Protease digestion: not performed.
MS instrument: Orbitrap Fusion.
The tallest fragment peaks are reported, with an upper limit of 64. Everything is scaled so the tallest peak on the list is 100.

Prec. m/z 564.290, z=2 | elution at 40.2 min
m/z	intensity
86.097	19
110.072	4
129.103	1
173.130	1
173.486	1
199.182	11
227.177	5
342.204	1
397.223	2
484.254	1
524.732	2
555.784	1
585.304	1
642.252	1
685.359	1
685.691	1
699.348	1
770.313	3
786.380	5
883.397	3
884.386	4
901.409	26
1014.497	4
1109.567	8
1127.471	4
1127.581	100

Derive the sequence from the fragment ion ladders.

Precursor m/z 564.290, charge 2+, neutral mass 1126.565 Da.

Stepping through the y ions from the C-terminus, beginning from water plus a proton (19.018):
y ion 397.223: +378.205 = an unassigned stretch
y ion 484.254: +87.031 = S
y ion 585.304: +101.050 = T
y ion 699.348: +114.044 = N
y ion 786.380: +87.032 = S
y ion 901.409: +115.029 = D
y ion 1014.497: +113.088 = L/I
Difference between MH+ and the last y ion: 113.08 = L/I

Take a proton (1.007) as the start and read the b series from the N-terminus:
b2 227.177: +226.170 = maybe L/I + L/I
b3 342.204: +115.027 = D

These singly charged ions give only part of the sequence: LLDSNTS(378.205 Da). Read L as L or I.

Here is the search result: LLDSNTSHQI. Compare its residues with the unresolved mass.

- HQI: calculated 378.202, observed 378.205
Calculated mass 1126.562 Da; observed 1126.565 Da.

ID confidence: almost certain, 99%
Marked peaks: 1127.581 (p) | 901.409 (y8) | 86.097 (immonium L/I) | 199.182 (a2) | 786.380 (y7) | 227.177 (b2) | 1014.497 (y9) | 884.386 (y8-NH3) | 110.072 (immonium H) | 883.397 (y8-H2O) | 397.223 (y3) | 585.304 (y5) | 484.254 (y4) | 342.204 (b3) | 699.348 (y6) | 555.784 (p-NH3++)